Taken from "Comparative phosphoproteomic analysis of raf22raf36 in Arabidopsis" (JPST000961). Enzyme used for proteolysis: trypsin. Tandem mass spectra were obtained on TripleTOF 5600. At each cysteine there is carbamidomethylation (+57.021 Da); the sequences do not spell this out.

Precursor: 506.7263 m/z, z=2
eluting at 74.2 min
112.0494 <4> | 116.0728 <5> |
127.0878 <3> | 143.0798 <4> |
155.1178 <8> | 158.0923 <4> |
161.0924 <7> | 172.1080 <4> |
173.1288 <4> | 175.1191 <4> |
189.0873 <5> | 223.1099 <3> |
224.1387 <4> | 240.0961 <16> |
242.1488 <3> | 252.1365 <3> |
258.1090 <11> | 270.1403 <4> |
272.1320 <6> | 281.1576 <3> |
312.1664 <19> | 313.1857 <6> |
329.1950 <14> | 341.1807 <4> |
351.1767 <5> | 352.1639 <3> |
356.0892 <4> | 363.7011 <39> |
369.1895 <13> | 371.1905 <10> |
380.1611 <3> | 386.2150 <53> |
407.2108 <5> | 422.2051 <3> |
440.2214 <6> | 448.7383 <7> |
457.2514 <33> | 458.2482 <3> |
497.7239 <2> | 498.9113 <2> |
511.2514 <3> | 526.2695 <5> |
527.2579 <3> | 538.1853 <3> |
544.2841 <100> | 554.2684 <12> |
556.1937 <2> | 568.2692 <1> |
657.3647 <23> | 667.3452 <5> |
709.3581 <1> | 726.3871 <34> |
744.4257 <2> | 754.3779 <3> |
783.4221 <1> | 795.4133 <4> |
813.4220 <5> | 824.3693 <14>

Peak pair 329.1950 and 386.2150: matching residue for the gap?
The step is 57.0200; glycine (G) has residue mass 57.0215 and matches it.

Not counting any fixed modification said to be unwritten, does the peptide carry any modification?
Yes, this peptide has phosphorylation on S3.

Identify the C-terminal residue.
The residue is arginine (R).

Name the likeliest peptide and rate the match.
TSS(ph)ISAGPGR
Chance of being right: 99%
Also possible: none close

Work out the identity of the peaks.
175.1191	y_1
329.1950	y_3
386.2150	y_4
457.2514	y_5
544.2841	y_6
657.3647	y_7
824.3693	y_8
189.0873	b_2
356.0892	b_3
556.1937	b_5
158.0923	y_1-NH3
312.1664	y_3-NH3
369.1895	y_4-NH3
440.2214	y_5-NH3
526.2695	y_6-H2O
527.2579	y_6-NH3
726.3871	y_8-H3PO4
363.7011	y_8-H3PO4 2+
813.4220	y_9-H3PO4
407.2108	y_9-H3PO4 2+
258.1090	b_3-H3PO4
371.1905	b_4-H3PO4
538.1853	b_5-H2O
161.0924	a_2
497.7239	p-H2O 2+

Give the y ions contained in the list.
y1, y3, y4, y5, y6, y7 and y8.

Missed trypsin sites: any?
No site was missed.